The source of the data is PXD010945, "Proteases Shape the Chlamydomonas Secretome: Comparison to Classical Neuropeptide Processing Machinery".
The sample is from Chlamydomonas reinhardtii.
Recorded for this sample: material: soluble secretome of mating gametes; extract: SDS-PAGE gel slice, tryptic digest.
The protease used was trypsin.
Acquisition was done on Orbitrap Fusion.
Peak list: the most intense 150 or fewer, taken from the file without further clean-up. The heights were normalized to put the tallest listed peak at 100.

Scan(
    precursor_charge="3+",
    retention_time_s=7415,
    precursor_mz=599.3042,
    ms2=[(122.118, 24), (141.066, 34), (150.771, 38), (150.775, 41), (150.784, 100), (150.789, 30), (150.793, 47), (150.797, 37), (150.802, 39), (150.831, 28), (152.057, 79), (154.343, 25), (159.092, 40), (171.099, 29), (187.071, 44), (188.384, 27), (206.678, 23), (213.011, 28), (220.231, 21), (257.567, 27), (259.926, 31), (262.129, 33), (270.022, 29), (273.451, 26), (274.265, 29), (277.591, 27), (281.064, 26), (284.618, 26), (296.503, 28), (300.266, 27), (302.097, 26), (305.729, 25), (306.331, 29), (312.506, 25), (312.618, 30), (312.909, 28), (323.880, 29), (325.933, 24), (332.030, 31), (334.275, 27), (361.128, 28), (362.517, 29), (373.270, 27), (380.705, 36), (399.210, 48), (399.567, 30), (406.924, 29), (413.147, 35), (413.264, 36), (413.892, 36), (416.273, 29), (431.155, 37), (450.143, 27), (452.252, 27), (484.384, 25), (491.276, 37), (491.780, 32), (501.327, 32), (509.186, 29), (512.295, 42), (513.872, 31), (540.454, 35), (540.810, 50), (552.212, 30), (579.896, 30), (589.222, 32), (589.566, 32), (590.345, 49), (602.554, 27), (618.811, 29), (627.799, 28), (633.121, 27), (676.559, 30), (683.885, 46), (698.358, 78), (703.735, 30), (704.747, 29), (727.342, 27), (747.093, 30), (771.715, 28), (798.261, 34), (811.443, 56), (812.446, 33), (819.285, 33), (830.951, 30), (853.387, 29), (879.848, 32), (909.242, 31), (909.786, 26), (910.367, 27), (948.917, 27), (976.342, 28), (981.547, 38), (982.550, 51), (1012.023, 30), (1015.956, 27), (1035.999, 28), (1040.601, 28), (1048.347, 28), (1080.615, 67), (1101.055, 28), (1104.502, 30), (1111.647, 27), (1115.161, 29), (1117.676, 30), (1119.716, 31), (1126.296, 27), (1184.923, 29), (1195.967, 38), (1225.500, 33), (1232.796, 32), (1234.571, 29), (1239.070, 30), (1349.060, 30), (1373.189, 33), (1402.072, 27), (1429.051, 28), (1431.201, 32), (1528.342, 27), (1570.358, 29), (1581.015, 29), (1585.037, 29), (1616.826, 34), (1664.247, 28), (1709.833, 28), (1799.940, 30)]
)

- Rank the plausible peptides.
    ADDEWVVGLLDAISHR - secure

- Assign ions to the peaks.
  159.092: immonium W
187.071: b2
302.097: b3
399.210: y3
491.276: y9++
491.780: y9++ 13C
512.295: y4
540.810: y10++
590.345: y11++
698.358: y6
811.443: y7
812.446: y7 13C
981.547: y9
1080.615: y10

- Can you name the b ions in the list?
  b2 and b3.

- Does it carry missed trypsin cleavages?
  No.